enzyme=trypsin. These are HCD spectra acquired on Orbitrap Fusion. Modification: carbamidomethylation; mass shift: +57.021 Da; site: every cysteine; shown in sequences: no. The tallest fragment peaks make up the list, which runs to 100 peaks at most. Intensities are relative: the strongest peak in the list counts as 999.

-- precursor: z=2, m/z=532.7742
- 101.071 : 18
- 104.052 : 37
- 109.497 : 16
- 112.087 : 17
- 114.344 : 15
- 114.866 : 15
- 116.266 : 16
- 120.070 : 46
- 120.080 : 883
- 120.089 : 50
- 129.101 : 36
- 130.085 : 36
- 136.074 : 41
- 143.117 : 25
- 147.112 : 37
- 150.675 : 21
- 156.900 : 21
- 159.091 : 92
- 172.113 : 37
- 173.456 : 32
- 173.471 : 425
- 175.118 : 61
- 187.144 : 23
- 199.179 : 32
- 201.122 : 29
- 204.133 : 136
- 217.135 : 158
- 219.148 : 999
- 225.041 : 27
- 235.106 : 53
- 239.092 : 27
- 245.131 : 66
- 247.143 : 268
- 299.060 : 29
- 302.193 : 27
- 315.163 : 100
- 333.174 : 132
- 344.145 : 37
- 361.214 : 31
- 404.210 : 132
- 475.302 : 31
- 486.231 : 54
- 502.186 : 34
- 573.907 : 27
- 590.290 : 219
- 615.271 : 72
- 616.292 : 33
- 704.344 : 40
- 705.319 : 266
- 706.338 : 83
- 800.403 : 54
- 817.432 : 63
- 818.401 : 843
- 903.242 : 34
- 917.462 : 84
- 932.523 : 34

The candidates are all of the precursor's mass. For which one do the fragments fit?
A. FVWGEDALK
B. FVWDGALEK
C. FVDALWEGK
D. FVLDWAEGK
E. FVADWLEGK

FVLDWAEGK, option D. The b and y ion matches total 4 for A, 4 for B, 6 for C, 9 for D and 6 for E.

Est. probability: 0.99
Fragment matches: 147.112 [y1]; 204.133 [y2]; 333.174 [y3]; 404.210 [y4]; 590.290 [y5]; 705.319 [y6]; 818.401 [y7]; 917.462 [y8]; 247.143 [b2]; 129.101 [y1-18]; 130.085 [y1-17]; 315.163 [y3-18]; 219.148 [a2]; 486.231 [int. LDWA]; 120.080 [imm. F]; 159.091 [imm. W]